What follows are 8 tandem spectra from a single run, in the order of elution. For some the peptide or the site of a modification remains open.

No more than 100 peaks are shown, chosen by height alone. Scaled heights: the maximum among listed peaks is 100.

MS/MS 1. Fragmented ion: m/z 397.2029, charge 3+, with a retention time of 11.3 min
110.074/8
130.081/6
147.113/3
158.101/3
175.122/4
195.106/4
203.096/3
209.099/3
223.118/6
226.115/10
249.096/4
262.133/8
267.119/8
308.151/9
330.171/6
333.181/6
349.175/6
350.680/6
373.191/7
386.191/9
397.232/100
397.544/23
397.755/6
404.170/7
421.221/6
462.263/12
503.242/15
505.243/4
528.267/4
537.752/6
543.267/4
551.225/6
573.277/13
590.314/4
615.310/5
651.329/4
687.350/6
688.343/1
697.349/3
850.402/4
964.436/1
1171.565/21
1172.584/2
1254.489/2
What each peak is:
147.113: y1+ +K
349.175: y3+ +SD
462.263: y4+ +L
590.314: y5+ +Q
503.242: b4+
421.221: b7++ +PQL
223.118: y4-NH3++
573.277: y5-NH3+
404.170: internal HHE
110.074: H immonium
Leading candidate: VHHEPQLSDK
Match probability: 0.70
Runners-up: something else, probability 0.30

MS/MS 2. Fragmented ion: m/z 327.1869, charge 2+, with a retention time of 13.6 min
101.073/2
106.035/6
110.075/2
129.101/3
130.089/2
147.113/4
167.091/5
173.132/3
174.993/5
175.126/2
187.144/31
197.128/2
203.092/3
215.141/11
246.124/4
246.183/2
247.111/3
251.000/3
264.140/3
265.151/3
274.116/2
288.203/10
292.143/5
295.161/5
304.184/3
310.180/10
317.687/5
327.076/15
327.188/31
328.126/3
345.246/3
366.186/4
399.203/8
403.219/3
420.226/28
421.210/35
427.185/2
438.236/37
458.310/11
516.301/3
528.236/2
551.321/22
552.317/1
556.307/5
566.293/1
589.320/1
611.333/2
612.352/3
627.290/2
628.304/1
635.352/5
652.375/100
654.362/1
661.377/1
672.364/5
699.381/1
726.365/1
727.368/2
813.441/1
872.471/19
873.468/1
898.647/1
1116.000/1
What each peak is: no assignments
Leading candidate: not identified

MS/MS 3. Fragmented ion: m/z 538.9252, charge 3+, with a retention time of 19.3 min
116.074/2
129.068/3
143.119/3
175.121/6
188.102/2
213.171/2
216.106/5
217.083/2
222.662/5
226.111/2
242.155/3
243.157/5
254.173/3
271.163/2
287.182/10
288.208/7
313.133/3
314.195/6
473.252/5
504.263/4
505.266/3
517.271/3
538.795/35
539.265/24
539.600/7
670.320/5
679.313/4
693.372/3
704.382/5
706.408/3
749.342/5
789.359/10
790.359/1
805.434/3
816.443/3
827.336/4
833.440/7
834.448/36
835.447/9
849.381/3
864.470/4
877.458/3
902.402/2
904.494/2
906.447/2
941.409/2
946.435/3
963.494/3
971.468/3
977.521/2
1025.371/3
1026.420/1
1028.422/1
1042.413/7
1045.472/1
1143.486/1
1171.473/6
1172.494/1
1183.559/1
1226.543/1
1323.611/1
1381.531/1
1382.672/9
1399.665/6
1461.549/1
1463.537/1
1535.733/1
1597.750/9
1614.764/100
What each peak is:
175.121: y1+ +R
287.182: y4++ +EIR
504.263: y7++ +RYD
1399.665: y10+ +YND
1042.413: b8+
1171.473: b9+ +E
314.195: y2-NH3+
833.440: y6-H2O+
1382.672: y10-NH3+
188.102: a2+
1614.764: prec+
Leading candidate: TNYNDRYDEIRR
Match probability: 0.30
Runners-up: something else, probability 0.70

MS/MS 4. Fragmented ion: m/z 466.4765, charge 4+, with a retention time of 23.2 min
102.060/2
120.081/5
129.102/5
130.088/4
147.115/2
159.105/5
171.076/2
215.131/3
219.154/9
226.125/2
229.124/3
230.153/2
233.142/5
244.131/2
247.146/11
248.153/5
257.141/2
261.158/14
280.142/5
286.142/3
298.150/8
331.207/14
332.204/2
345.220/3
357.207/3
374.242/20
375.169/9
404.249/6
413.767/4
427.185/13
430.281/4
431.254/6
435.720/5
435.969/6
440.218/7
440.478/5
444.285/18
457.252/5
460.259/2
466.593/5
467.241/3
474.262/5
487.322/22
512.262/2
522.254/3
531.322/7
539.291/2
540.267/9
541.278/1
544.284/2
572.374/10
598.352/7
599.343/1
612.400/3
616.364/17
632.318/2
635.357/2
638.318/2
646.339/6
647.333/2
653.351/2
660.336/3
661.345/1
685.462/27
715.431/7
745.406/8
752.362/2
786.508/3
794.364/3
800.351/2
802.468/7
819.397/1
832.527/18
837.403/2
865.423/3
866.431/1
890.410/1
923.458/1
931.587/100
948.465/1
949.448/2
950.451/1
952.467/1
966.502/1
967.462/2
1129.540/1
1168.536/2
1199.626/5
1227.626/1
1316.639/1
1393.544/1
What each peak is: no assignments
Leading candidate: unassigned
Seems to contain ions of: ESVEIINK [z=2] - y2+ 261.158, y3+ 374.242, y4+ 487.322, y5+ 616.364, y6+ 715.431, y7+ 802.468

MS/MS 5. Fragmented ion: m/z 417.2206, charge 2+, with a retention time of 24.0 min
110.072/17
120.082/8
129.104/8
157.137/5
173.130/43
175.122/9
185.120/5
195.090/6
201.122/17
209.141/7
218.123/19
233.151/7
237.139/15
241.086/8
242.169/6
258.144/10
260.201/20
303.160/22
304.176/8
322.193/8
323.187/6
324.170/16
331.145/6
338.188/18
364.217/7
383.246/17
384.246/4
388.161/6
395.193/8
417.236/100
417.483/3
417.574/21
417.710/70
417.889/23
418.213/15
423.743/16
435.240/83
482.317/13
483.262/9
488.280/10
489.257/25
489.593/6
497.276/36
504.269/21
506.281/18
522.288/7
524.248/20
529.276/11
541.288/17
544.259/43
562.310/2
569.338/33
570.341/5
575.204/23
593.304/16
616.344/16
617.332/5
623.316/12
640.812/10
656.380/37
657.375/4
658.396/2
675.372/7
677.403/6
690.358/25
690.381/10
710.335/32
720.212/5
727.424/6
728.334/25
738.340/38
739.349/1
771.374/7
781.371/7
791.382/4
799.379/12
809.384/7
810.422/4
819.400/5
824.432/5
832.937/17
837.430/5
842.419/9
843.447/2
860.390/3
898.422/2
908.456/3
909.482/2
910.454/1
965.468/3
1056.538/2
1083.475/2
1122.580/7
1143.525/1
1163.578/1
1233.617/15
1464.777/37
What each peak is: no assignments
Leading candidate: no peptide assigned

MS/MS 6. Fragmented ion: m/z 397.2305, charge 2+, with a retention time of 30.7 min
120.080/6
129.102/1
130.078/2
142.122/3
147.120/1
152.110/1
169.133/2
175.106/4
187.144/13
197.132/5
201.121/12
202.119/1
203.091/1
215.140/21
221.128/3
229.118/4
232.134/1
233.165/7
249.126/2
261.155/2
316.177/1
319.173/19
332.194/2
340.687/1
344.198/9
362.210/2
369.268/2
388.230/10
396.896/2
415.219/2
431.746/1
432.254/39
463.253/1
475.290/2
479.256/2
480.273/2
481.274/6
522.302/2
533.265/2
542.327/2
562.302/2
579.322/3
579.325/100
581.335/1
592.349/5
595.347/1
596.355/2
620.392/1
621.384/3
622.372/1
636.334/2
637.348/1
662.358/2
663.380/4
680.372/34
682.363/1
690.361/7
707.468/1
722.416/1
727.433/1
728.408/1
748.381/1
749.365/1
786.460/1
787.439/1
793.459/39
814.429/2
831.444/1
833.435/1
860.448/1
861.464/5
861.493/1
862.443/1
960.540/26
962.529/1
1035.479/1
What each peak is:
319.173: y3+ +SGR
432.254: y4+ +I
579.325: y5+ +F
680.372: y6+ +T
340.687: y6++
215.140: b2+ +LT
362.210: b3+ +F
475.290: b4+ +I
562.302: y5-NH3+
662.358: y6-H2O+
197.132: b2-H2O+
344.198: b3-H2O+
187.144: a2+
388.230: prec-H2O++
793.459: prec+
221.128: internal TF-CO
249.126: internal TF
120.080: F immonium
Leading candidate: LTFISGR
Match probability: 0.65
Runners-up: something else, probability 0.35

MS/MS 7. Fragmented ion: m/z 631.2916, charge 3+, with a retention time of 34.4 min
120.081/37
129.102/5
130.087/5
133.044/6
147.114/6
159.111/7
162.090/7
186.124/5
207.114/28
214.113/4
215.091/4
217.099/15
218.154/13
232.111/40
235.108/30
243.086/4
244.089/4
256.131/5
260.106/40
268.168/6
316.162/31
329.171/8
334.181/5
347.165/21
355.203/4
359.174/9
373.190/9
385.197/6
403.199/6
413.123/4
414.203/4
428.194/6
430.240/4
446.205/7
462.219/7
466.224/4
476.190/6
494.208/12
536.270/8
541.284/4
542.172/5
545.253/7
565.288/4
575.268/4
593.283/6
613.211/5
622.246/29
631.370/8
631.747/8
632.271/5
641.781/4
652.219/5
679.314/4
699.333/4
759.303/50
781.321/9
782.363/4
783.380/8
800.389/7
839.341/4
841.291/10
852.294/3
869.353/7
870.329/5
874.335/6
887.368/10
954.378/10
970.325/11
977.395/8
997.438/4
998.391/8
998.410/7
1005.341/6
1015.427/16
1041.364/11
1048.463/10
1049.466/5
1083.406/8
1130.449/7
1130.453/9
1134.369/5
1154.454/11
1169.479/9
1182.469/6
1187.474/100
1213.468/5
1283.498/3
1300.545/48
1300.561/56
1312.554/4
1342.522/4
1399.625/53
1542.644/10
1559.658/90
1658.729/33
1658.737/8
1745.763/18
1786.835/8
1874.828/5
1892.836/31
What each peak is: no assignments
Leading candidate: unknown

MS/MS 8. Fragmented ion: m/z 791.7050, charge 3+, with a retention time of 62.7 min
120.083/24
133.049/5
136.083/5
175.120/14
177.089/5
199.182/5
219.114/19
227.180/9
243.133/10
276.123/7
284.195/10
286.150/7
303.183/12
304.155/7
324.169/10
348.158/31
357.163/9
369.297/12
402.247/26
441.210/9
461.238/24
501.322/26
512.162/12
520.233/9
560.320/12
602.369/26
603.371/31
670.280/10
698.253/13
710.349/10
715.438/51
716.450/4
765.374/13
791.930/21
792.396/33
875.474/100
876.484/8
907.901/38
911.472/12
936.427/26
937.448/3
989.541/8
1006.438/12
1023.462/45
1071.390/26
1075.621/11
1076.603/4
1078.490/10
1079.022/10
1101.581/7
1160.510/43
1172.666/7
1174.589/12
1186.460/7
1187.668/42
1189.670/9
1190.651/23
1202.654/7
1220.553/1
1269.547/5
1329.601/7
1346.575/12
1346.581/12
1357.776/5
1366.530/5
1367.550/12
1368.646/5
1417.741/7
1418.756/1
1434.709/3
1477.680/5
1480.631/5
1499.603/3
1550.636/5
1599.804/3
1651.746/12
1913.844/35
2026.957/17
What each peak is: no assignments
Leading candidate: no peptide assigned

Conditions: The peptides result from digestion with trypsin.